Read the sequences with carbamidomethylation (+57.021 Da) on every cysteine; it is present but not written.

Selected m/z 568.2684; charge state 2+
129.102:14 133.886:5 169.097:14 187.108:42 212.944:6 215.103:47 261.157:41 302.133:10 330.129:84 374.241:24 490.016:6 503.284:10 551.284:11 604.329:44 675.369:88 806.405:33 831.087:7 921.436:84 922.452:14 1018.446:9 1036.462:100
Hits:
* VDDMATELNK 99%
Mods: none; Elemental formula: C46H78N12O19S; Mass error: -0.4 ppm; Share of listed intensity explained: 91%; Backbone bonds with an ion: 8 of 9; Neutral mass: 1134.522 Da
Interpreted peaks: 1036.462 y9; 675.369 y6; 921.436 y8; 330.129 b3; 215.103 b2; 604.329 y5; 187.108 a2; 261.157 y2; 806.405 y7; 374.241 y3; 129.102 y1-H2O; 503.284 y4; 302.133 a3; 1018.446 y9-H2O

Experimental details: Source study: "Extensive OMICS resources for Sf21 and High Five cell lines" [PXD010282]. Organisms in this study: Spodoptera frugiperda and Trichoplusia ni. Recorded for this sample: strain: High Five; material: cells; extract: tryptic peptides, high pH reversed-phase prefractionated; method: MaxQuant Andromeda peak list, HCD FTMS. enzyme=trypsin. Multiply charged fragments may be listed at their singly charged m/z, since the data were charge-deconvoluted.